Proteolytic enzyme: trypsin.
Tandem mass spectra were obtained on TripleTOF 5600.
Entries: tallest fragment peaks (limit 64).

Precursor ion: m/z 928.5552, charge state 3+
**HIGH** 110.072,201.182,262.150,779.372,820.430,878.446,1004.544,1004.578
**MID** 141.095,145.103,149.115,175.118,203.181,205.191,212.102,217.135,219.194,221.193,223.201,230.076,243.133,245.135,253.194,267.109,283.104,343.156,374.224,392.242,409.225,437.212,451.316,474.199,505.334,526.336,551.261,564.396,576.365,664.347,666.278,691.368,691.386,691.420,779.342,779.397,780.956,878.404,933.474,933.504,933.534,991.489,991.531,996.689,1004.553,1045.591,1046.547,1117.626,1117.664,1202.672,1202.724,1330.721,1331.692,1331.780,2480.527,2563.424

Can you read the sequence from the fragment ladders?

The precursor's neutral mass is 2782.644 Da, given m/z 928.5552 and charge 3+.

y ladder from the C-terminus, baseline water + proton = 19.018:
y1 451.316: +432.298 = K(+304.21)
y2 564.396: +113.080 = L/I
y3 996.689: +432.293 = K(+304.21)
From the last y ion to the intact peptide (MH+): 1786.96 = a stretch that the mass alone does not identify

From a start of one proton (1.007), the b ions read from the N-terminal end:
b1 392.242: +391.235 = S with the terminal +304.21
b2 505.334: +113.092 = L/I
b3 576.365: +71.031 = A
b4 691.386: +115.021 = D
b5 820.430: +129.044 = E
b6 933.534: +113.104 = L/I
b7 1004.553: +71.019 = A
b8 1117.626: +113.073 = L/I

b 1117.626 plus y 996.689 differs from the neutral mass plus two protons by 670.34 = a stretch that the mass alone does not identify

What the steps support is [+304.2054]-SLADELAL[gap 670.34]K[+304.2054]LK[+304.2054]; they leave the rest open. Any L could be I.

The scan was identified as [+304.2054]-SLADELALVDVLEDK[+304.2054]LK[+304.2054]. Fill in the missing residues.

VDVLED accounts for the 670.34 gap (calc. 670.317).
Calculated mass 2782.646 Da; observed 2782.644 Da.

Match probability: 0.99
Marked peaks:
392.242,b1
451.316,y1
505.334,b2
564.396,y2
576.365,b3
691.386,b4
820.430,b5
933.534,b6
996.689,y3
1004.553,b7
1117.626,b8